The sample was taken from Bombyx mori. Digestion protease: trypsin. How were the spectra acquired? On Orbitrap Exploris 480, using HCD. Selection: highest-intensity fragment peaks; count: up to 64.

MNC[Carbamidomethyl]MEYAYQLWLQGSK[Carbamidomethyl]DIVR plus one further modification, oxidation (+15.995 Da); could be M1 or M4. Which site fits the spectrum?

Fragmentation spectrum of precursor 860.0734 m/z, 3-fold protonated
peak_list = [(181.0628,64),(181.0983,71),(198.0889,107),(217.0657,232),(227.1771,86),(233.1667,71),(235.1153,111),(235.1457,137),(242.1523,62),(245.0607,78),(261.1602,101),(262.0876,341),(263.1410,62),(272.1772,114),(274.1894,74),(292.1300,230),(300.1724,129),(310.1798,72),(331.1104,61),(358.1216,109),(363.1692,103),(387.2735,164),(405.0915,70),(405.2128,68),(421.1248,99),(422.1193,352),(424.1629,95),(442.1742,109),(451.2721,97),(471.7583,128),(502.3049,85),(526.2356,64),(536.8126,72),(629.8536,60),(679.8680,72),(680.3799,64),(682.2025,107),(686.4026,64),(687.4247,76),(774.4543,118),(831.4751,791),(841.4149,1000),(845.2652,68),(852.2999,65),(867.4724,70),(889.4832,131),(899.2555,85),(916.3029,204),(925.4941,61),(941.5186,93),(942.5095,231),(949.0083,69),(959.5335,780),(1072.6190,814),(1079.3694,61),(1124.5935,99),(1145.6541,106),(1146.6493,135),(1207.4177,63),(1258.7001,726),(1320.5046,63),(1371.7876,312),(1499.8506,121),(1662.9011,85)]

The modification sits at M1, so the peptide is M[Oxidation]NC[Carbamidomethyl]MEYAYQLWLQGSK[Carbamidomethyl]DIVR. M1, not M4, is consistent with b_2 at 262.0876 and b_3 at 422.1193.

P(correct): 0.90
Labelled peaks:
b_2-CH4SO	198.0889
internal QL	242.1523
b_2-NH3	245.0607
b_2	262.0876
internal LW-CO	272.1772
y_2	274.1894
internal YQ	292.1300
internal LW	300.1724
b_3-CH4SO	358.1216
internal AYQ	363.1692
y_3	387.2735
b_3-NH3	405.0915
internal YQL	405.2128
internal C[Carbamidomethyl]ME	421.1248
b_3	422.1193
y_8-NH3^2+	471.7583
y_4	502.3049
internal YAYQ	526.2356
y_9^2+	536.8126
y_10^2+	629.8536
b_5	682.2025
y_11^2+	686.4026
y_5	687.4247
y_6	774.4543
y_7	831.4751
b_6	845.2652
y_14^2+	867.4724
b_7	916.3029
y_8-H2O	941.5186
y_8-NH3	942.5095
y_15^2+	949.0083
y_8	959.5335
y_9	1072.6190
b_8	1079.3694
b_9	1207.4177
y_10	1258.7001
b_10	1320.5046
y_11	1371.7876
y_12	1499.8506
y_13	1662.9011